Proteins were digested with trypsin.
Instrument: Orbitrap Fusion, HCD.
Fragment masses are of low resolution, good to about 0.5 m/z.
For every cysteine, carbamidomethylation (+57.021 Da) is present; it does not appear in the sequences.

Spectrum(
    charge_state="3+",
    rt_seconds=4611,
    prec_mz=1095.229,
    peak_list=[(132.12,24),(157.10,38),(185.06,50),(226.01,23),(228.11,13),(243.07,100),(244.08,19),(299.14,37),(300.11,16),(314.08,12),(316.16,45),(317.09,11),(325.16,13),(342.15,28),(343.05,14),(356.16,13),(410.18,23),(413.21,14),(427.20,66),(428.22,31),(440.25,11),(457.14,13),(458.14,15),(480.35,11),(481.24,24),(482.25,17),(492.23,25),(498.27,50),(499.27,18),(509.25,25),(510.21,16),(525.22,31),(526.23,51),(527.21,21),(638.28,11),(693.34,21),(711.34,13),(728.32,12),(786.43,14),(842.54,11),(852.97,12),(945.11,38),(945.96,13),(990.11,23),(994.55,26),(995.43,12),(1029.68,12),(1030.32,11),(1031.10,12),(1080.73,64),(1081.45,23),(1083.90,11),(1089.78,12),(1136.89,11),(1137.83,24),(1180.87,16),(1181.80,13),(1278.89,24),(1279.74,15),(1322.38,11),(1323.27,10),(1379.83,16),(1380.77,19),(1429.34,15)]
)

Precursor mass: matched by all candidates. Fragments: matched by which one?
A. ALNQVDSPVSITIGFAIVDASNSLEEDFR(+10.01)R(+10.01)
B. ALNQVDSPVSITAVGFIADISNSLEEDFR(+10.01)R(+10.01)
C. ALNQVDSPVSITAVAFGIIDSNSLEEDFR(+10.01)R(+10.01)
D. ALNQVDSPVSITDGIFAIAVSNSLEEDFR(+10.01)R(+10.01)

The peptide is ALNQVDSPVSITAVGFIADISNSLEEDFR(+10.01)R(+10.01) (B). Count the b and y ions that match: 15 for A, 19 for B, 16 for C and 14 for D.

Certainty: very strong
Matched peaks: 157.10 a2 | 185.06 y1 or b2 | 299.14 b3 | 410.18 b4-NH3 | 427.20 b4 | 481.24 y3-NH3 | 498.27 y3 | 499.27 y3 iso1 | 509.25 b5-NH3 | 526.23 b5 | 527.21 b5 iso1 | 693.34 y11 2+ | 711.34 b7-NH3 | 728.32 b7 | 786.43 y13 2+ | 852.97 y23 3+ | 945.11 y16 2+ | 994.55 y17 2+ | 1030.32 y18 2+ | 1080.73 y19 2+ | 1180.87 y21 2+ | 1278.89 y23 2+ | 1322.38 y24 2+ | 1379.83 y25 2+ | 1429.34 y26 2+